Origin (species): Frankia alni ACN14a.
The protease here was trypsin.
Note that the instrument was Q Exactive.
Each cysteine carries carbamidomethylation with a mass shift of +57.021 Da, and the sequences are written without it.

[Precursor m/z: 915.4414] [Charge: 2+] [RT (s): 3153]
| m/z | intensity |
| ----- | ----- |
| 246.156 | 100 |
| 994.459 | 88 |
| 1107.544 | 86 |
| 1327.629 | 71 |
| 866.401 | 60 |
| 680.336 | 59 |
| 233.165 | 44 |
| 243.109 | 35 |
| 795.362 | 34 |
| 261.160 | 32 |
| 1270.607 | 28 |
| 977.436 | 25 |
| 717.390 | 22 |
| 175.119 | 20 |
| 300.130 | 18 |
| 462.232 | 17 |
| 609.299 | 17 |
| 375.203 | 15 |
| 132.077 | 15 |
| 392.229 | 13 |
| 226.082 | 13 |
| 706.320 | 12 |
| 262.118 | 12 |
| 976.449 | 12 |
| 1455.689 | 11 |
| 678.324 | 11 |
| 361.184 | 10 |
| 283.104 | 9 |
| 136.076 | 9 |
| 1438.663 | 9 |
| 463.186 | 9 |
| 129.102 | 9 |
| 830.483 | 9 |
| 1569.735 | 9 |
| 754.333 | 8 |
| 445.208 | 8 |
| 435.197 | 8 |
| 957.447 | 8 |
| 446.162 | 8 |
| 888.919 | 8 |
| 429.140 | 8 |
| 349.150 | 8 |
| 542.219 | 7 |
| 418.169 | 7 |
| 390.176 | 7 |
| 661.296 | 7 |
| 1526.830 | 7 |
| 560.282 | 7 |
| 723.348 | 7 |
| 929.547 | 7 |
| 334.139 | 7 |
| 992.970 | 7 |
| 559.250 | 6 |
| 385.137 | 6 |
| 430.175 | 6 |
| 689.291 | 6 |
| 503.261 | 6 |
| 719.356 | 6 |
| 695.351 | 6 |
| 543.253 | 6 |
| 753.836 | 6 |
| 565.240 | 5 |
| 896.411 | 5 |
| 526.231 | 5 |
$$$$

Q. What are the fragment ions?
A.
| m/z | ion |
|---|---|
| 175.12 | y1 +R |
| 246.16 | y2 +A |
| 361.18 | y3 +D |
| 462.23 | y4 +T |
| 609.30 | y5 +F |
| 680.34 | y6 +A |
| 795.36 | y7 +D |
| 866.40 | y8 +A |
| 994.46 | y9 +Q |
| 1107.54 | y10 +I |
| 1270.61 | y11 +Y |
| 1327.63 | y12 +G |
| 1455.69 | y13 +Q |
| 1569.74 | y14 +N |
| 261.16 | b2 +LF |
| 375.20 | b3 +N |
| 503.26 | b4 +Q |
| 560.28 | b5 +G |
| 723.35 | b6 +Y |
| 445.21 | y4-NH3 |
| 976.45 | y9-H2O |
| 977.44 | y9-NH3 |
| 1438.66 | y13-NH3 |
| 543.25 | b5-NH3 |
| 706.32 | b6-NH3 |
| 233.17 | a2 |
| 695.35 | a6 |
| 243.11 | internal NQ |
| 262.12 | internal FN |
| 300.13 | internal NQG |
| 334.14 | internal DAF |
| 349.15 | internal QGY |
| 390.18 | internal FNQ |
| 136.08 | immonium Y |

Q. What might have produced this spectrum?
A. LFNQGYIQADAFTDAR
ID confidence: firm, 99%
Not ruled out: none

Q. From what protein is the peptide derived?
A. Leucine--tRNA ligase (leuS, Q0RCJ1), residues 793 to 808.

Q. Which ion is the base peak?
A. You are looking at y2 at m/z 246.156, which corresponds to the last 2 residues (AR), charge 1+.

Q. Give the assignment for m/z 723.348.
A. mz=723.348; ion=b6; description=the first 6 residues (LFNQGY), charge 1+

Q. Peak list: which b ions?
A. b2, b3, b4, b5 and b6.